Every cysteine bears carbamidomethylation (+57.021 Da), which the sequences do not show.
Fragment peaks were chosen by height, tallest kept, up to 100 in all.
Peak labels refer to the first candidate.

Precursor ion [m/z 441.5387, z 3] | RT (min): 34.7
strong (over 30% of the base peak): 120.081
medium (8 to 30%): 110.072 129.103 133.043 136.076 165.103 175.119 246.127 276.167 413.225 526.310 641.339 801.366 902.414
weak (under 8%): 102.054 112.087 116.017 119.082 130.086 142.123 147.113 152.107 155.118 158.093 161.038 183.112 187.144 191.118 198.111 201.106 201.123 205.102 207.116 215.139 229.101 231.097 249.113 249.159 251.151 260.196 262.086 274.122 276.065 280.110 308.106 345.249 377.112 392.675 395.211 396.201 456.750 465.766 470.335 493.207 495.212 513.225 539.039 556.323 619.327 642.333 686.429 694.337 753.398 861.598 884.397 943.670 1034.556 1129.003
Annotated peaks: {"110.07": "Imm-H", "112.09": "Imm-R-NH3", "120.08": "Imm-F", "133.04": "Imm-C(cam)", "158.09": "y1-NH3", "175.12": "y1", "187.14": "internal LT-CO", "198.11": "y3-H2O^2+", "207.12": "y3^2+", "215.14": "internal LT", "246.13": "internal CL-CO", "251.15": "internal IH", "262.09": "internal TC", "274.12": "internal CL", "276.07": "internal CD", "276.17": "y2", "280.11": "a2", "308.11": "b2", "377.11": "internal TCD", "392.68": "y6-NH3^2+", "395.21": "y3-H2O", "396.20": "y3-NH3", "413.23": "y3", "526.31": "y4", "641.34": "y5", "801.37": "y6", "884.40": "y7-H2O", "902.41": "y7"}
ID: FCLTCDIHTR, probability 0.99
Mods: only the fixed ones | Molecular formula: C55H87N17O17S2 | Precursor mass error: +2.7 ppm | Intensity explained: 69% | Bonds covered: 8 of 9 | Protein: Coenzyme F420:L-glutamate ligase-like domain-containing protein (TPE_2291, S5ZWJ7) | Position in protein: 193-202 | Observed mass: 1321.594 Da | Residues whose order the peaks leave open: F1-C2

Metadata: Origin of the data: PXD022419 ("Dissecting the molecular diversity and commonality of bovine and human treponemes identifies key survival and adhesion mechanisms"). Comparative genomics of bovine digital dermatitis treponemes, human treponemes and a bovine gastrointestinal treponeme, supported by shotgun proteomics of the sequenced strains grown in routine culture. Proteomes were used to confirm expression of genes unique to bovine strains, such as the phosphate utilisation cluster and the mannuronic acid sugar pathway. Digestion: trypsin. Mass spectrometer used: Q Exactive.